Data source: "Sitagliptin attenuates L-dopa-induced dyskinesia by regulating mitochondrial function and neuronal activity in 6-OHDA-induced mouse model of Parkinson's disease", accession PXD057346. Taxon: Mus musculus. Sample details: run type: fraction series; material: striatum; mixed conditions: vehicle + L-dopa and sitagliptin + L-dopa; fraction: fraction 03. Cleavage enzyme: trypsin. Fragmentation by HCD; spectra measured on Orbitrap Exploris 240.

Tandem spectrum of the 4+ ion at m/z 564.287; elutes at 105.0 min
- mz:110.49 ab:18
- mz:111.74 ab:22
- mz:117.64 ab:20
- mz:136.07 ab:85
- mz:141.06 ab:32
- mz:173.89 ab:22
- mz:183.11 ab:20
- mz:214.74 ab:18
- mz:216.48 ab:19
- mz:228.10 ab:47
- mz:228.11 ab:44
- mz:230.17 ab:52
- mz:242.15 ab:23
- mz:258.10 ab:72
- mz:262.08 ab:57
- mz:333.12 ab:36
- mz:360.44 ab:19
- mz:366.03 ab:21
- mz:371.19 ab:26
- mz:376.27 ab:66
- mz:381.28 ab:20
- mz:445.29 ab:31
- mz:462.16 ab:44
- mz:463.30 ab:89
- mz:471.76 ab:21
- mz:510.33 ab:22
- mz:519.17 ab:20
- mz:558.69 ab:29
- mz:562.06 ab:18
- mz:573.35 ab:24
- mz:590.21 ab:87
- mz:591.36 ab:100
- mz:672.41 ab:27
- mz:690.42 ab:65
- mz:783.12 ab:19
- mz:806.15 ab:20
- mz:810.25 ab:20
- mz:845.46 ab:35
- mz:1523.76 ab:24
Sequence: NM(ox)AEQIIQEIYSQVQSK(tmt)
Chance of being right: 99%
Mods: oxidation on M2 and a TMT 6/10/11-plex tag on K17; Theoretical neutral mass: 2253.1514 Da; Protein: Transketolase (Tkt, P40142); Species: Mus musculus; Neutral mass: 2253.119 Da; Order not fixed by the main ion series: N1-M2, I6-Q13
Peak labels:
136.07,immonium Y
230.17,cleaved tag
242.15,int(QI)
258.10,int(EQ)
262.08,b2
333.12,b3
371.19,int(EQI)
376.27,y1
445.29,y2-H2O
462.16,b4
463.30,y2
573.35,y3-H2O
590.21,b5
591.36,y3
672.41,y4-H2O
690.42,y4